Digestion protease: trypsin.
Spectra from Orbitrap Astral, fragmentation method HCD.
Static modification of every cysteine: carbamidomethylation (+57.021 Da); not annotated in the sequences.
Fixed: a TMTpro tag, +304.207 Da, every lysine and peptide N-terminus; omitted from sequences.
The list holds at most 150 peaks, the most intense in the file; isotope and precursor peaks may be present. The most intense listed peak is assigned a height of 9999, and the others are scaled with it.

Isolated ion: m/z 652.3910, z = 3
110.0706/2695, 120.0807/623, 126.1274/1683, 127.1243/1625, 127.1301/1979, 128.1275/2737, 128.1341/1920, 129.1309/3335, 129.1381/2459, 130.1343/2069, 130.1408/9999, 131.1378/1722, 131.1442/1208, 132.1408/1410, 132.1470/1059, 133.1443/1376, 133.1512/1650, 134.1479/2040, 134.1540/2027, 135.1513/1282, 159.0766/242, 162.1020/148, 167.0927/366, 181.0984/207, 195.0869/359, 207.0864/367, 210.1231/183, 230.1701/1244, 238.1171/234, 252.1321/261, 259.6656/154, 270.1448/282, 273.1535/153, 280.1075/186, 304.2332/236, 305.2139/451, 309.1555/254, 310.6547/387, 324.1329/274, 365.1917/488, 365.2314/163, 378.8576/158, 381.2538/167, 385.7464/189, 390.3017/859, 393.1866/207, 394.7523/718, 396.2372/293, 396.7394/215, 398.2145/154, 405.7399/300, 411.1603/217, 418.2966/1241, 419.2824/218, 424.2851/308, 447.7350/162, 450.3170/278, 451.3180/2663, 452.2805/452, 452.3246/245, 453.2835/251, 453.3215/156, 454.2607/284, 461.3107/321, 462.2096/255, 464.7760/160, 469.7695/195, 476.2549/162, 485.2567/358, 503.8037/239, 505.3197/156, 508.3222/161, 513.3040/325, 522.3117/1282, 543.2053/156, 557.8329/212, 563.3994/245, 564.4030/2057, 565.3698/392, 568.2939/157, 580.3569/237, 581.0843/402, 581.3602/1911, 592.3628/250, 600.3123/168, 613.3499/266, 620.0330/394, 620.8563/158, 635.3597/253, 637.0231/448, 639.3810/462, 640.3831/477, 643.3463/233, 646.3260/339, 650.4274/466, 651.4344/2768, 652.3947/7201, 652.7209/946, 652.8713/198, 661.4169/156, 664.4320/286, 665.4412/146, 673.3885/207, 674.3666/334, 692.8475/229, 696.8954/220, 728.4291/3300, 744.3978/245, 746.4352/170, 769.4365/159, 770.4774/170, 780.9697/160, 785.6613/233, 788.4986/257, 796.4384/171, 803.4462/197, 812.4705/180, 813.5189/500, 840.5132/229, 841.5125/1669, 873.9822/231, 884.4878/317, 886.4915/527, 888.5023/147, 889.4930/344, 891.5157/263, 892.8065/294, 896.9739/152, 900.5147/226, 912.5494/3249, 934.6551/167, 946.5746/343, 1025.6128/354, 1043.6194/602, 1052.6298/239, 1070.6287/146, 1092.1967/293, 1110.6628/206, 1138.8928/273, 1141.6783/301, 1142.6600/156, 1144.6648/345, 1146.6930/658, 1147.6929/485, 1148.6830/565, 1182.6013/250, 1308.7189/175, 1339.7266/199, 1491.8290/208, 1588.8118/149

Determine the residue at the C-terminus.
K (lysine).

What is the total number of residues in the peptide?
Peptide length = 12 residues.

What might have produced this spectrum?
1. LYFIAPTGHSLK (prob. 0.99)

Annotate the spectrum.
130.14 (reporter ion); 652.39 (p+++); 129.13 (reporter ion); 728.43 (b3); 912.55 (b5); 128.13 (reporter ion); 110.07 (immonium H); 451.32 (y1); 129.14 (reporter ion); 130.13 (reporter ion); 564.40 (y2); 134.15 (reporter ion); 134.15 (reporter ion); 127.13 (reporter ion); 128.13 (reporter ion); 581.36 (b2); 131.14 (reporter ion); 126.13 (reporter ion); 841.51 (b4); 133.15 (reporter ion); 127.12 (reporter ion); 132.14 (reporter ion); 133.14 (reporter ion); 135.15 (reporter ion); 522.31 (y7++); 418.30 (b1); 131.14 (reporter ion); 132.15 (reporter ion); 390.30 (a1); 394.75 (y4++); 120.08 (immonium F); 1043.62 (y7); 813.52 (a4); 305.21 (intact tag); 167.09 (GH-CO internal); 195.09 (GH internal); 1025.61 (y7-H2O); 946.57 (y6); 513.30 (y7-H2O++); 270.14 (APT internal); 252.13 (APT-H2O internal); 788.50 (y4); 452.32 (y1 isotope); 159.08 (TG internal); 557.83 (y8++); 393.19 (PTGH internal); 1110.66 (b7); 385.75 (y4-H2O++); 770.48 (y4-H2O); 464.78 (y6-H2O++); 769.44 (y11++)

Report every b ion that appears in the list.
b1, b2, b3, b4, b5 and b7.

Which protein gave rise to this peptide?
Septin-6 (SEPTIN6, Q14141), residues 152 to 163; the same sequence is also encoded elsewhere (other genes: 1).

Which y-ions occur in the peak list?
y1, y2, y4, y6, y7, y8 and y11.